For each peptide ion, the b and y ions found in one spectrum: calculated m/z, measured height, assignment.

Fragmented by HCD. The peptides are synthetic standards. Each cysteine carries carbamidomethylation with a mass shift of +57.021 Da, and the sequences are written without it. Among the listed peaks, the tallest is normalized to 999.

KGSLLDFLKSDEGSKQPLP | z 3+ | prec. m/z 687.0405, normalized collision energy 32
• (116.071,999) <y(1)>
• (186.124,48) <b(2)>
• (229.155,129) <y(2)>
• (273.156,32) <b(3)>
• (326.207,177) <y(3)>
• (386.240,97) <b(4)>
• (499.324,145) <b(5)>
• (545.319,113) <b(10)++>
• (593.309,48) <y(11)++>
• (602.832,129) <b(11)++>
• (614.351,290) <b(6)>
• (667.354,97) <b(12)++>
• (695.864,32) <b(13)++>
• (723.385,64) <y(13)++>
• (726.414,64) <y(7)>
• (739.380,177) <b(14)++>
• (761.419,258) <b(7)>
• (803.428,419) <b(15)++>
• (837.441,97) <y(15)++>
• (855.457,81) <y(8)>
• (867.457,532) <b(16)++>
• (874.503,435) <b(8)>
• (966.010,64) <y(18)++>
• (972.525,258) <b(18)++>
• (1002.598,81) <b(9)>
• (1057.516,64) <y(10)>
• (1204.657,48) <b(11)>

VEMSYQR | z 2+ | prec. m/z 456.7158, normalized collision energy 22
• (175.119,20) <y(1)>
• (229.118,649) <b(2)>
• (303.178,30) <y(2)>
• (342.660,70) <y(5)++>
• (360.159,30) <b(3)>
• (407.182,20) <y(6)++>
• (447.191,10) <b(4)>
• (466.241,70) <y(3)>
• (553.273,280) <y(4)>
• (684.313,999) <y(5)>
• (813.356,190) <y(6)>

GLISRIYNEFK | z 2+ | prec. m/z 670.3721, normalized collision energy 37
• (147.113,569) <y(1)>
• (171.113,130) <b(2)>
• (284.197,60) <b(3)>
• (294.181,559) <y(2)>
• (371.229,20) <b(4)>
• (423.224,40) <y(3)>
• (523.785,30) <b(9)++>
• (527.330,230) <b(5)>
• (528.777,20) <y(8)++>
• (537.267,70) <y(4)>
• (585.319,50) <y(9)++>
• (640.414,110) <b(6)>
• (641.861,20) <y(10)++>
• (700.330,70) <y(5)>
• (803.477,180) <b(7)>
• (813.414,40) <y(6)>
• (917.520,470) <b(8)>
• (969.515,20) <y(7)>
• (1046.563,999) <b(9)>
• (1056.547,190) <y(8)>
• (1169.631,110) <y(9)>
• (1193.631,120) <b(10)>

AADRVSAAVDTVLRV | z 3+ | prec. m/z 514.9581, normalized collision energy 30
• (118.086,80) <y(1)>
• (143.081,40) <b(2)>
• (243.674,20) <y(4)++>
• (258.108,10) <b(3)>
• (274.187,60) <y(2)>
• (294.197,20) <y(5)++>
• (336.177,80) <b(7)++>
• (371.696,120) <b(8)++>
• (387.271,400) <y(3)>
• (414.210,20) <b(4)>
• (421.230,30) <b(9)++>
• (478.743,30) <b(10)++>
• (486.340,300) <y(4)>
• (513.278,20) <b(5)>
• (529.267,50) <b(11)++>
• (587.388,410) <y(5)>
• (600.310,90) <b(6)>
• (671.347,390) <b(7)>
• (700.896,40) <y(13)++>
• (702.414,879) <y(6)>
• (713.394,60) <b(14)++>
• (736.415,20) <y(14)++>
• (742.384,999) <b(8)>
• (801.483,120) <y(7)>
• (841.453,170) <b(9)>
• (872.520,20) <y(8)>
• (956.480,100) <b(10)>
• (1057.527,20) <b(11)>

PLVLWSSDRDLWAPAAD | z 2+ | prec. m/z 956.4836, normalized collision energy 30
• (134.045,30) <y(1)>
• (205.082,60) <y(2)>
• (211.144,519) <b(2)>
• (276.119,70) <y(3)>
• (310.213,470) <b(3)>
• (373.172,999) <y(4)>
• (423.297,150) <b(4)>
• (444.209,240) <y(5)>
• (585.301,40) <b(10)++>
• (609.376,40) <b(5)>
• (641.843,50) <b(11)++>
• (696.408,20) <b(6)>
• (734.883,40) <b(12)++>
• (770.401,100) <b(13)++>
• (818.928,20) <b(14)++>
• (854.446,10) <b(15)++>
• (1014.500,30) <y(9)>
• (1054.568,10) <b(9)>
• (1129.527,20) <y(10)>
• (1169.595,60) <b(10)>
• (1216.559,50) <y(11)>
• (1282.679,110) <b(11)>
• (1303.591,170) <y(12)>
• (1468.758,150) <b(12)>
• (1489.671,140) <y(13)>
• (1539.795,390) <b(13)>
• (1602.755,70) <y(14)>
• (1701.823,20) <y(15)>

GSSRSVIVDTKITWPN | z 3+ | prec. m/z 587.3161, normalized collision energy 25
• (133.061,172) <y(1)>
• (230.114,999) <y(2)>
• (287.651,10) <b(6)++>
• (344.193,71) <b(7)++>
• (388.194,20) <b(4)>
• (393.727,30) <b(8)++>
• (416.193,131) <y(3)>
• (430.237,40) <y(7)++>
• (451.241,20) <b(9)++>
• (475.226,10) <b(5)>
• (537.285,20) <y(9)++>
• (565.812,30) <b(11)++>
• (574.294,202) <b(6)>
• (622.354,71) <b(12)++>
• (672.878,232) <b(13)++>
• (687.378,434) <b(7)>
• (758.420,61) <y(6)>
• (765.917,596) <b(14)++>
• (786.447,252) <b(8)>
• (859.467,50) <y(7)>
• (901.474,121) <b(9)>
• (974.494,121) <y(8)>
• (1002.521,111) <b(10)>
• (1073.563,61) <y(9)>
• (1130.616,20) <b(11)>

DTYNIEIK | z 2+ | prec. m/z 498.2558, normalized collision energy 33
• (147.113,440) <y(1)>
• (217.082,480) <b(2)>
• (260.197,669) <y(2)>
• (380.145,20) <b(3)>
• (389.239,350) <y(3)>
• (390.219,40) <y(6)++>
• (440.742,10) <y(7)++>
• (494.188,60) <b(4)>
• (502.324,390) <y(4)>
• (607.272,30) <b(5)>
• (616.366,839) <y(5)>
• (779.430,999) <y(6)>
• (880.477,20) <y(7)>

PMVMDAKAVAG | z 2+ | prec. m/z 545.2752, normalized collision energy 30
• (147.076,150) <y(2)>
• (229.101,999) <b(2)>
• (246.145,40) <y(3)>
• (317.182,10) <y(4)>
• (328.169,400) <b(3)>
• (387.188,20) <b(7)++>
• (422.706,200) <b(8)++>
• (445.277,70) <y(5)>
• (459.209,50) <b(4)>
• (472.241,110) <b(9)++>
• (507.759,60) <b(10)++>
• (516.314,110) <y(6)>
• (574.236,110) <b(5)>
• (631.341,150) <y(7)>
• (645.273,80) <b(6)>
• (762.381,280) <y(8)>
• (773.368,80) <b(7)>
• (844.406,140) <b(8)>
• (861.450,310) <y(9)>
• (943.474,50) <b(9)>
• (992.490,120) <y(10)>

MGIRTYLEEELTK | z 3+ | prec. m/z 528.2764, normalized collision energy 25
• (147.113,30) <y(1)>
• (189.069,20) <b(2)>
• (248.160,40) <y(2)>
• (361.245,20) <y(3)>
• (361.686,40) <b(6)++>
• (374.690,10) <y(6)++>
• (418.228,40) <b(7)++>
• (431.232,40) <y(7)++>
• (482.750,30) <b(8)++>
• (490.287,40) <y(4)>
• (547.271,20) <b(9)++>
• (619.330,150) <y(5)>
• (641.338,50) <y(10)++>
• (697.880,140) <y(11)++>
• (722.365,140) <b(6)>
• (726.391,999) <y(12)++>
• (748.372,240) <y(6)>
• (835.449,70) <b(7)>
• (861.456,80) <y(7)>
• (964.492,20) <b(8)>

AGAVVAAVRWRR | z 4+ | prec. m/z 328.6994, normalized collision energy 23
• (129.066,130) <b(2)>
• (175.119,120) <y(1)>
• (200.103,30) <b(3)>
• (299.171,10) <b(4)>
• (305.519,20) <y(7)+++>
• (338.542,180) <y(8)+++>
• (371.565,250) <y(9)+++>
• (386.738,80) <y(5)++>
• (395.244,170) <y(10)+++>
• (414.251,410) <y(11)+++>
• (422.257,90) <y(6)++>
• (457.775,649) <y(7)++>
• (507.309,999) <y(8)++>
• (517.299,10) <y(3)>
• (556.844,360) <y(9)++>

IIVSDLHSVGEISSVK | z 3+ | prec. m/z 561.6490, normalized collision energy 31
• (147.113,70) <y(1)>
• (227.175,300) <b(2)>
• (246.181,30) <y(2)>
• (333.213,30) <y(3)>
• (420.245,50) <y(4)>
• (521.780,180) <y(10)++>
• (533.329,40) <y(5)>
• (578.322,100) <y(11)++>
• (635.836,60) <y(12)++>
• (679.352,310) <y(13)++>
• (719.393,140) <y(7)>
• (728.886,999) <y(14)++>
• (785.428,190) <y(15)++>
• (818.462,90) <y(8)>
• (905.494,300) <y(9)>
• (1042.553,130) <y(10)>